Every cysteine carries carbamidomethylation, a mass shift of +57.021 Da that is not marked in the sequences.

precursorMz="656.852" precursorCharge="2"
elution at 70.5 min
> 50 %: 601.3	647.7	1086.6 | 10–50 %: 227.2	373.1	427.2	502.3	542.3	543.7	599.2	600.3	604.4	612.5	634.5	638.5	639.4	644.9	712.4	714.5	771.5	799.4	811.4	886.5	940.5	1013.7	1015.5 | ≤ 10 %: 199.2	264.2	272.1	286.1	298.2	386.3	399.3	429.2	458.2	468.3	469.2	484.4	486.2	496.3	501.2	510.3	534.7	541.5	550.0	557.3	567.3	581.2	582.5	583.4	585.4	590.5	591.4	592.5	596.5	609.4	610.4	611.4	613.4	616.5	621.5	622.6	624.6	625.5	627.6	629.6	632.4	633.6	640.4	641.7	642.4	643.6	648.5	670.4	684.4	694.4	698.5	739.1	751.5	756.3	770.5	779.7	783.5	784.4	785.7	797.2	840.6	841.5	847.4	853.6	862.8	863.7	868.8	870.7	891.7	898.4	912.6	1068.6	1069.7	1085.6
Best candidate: LLAEDGIVESTR[+10.0083] [very strong]
Chemical formula: C49[13C]6H95N11[15N]4O21; Backbone bonds with an ion: 10 of 11; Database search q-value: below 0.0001; From protein: Uncharacterized protein (NWMN_0079, A0A0H3K5L3); Position in protein: 58-69; Organism: Staphylococcus aureus; Measured neutral mass: 1311.689 Da
Labelled peaks: 286.1 [y2 +TR[+10.0083]]; 373.1 [y3 +S]; 502.3 [y4 +E]; 601.3 [y5 +V]; 714.5 [y6 +I]; 771.5 [y7 +G]; 886.5 [y8 +D]; 1015.5 [y9 +E]; 1086.6 [y10 +A]; 543.7 [y10²⁺]; 600.3 [y11²⁺ +L]; 227.2 [b2 +LL]; 298.2 [b3 +A]; 427.2 [b4 +E]; 542.3 [b5 +D]; 712.4 [b7 +GI]; 811.4 [b8 +V]; 940.5 [b9 +E]; 1068.6 [y10-H2O]; 581.2 [b6-H2O]; 694.4 [b7-H2O]; 199.2 [a2]; 399.3 [a4]; 684.4 [a7]; 783.5 [a8]; 647.7 [parent-H2O²⁺]; 1069.7 [y10-H2O isotope]

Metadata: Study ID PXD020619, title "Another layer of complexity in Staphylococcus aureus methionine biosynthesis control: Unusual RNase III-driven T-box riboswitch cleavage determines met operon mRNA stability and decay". The sample was obtained from Staphylococcus aureus subsp. aureus str. Newman. The protein sample was treated with trypsin for digestion. Frag. method: CID. MS2 resolution: low (0.5 m/z tolerance).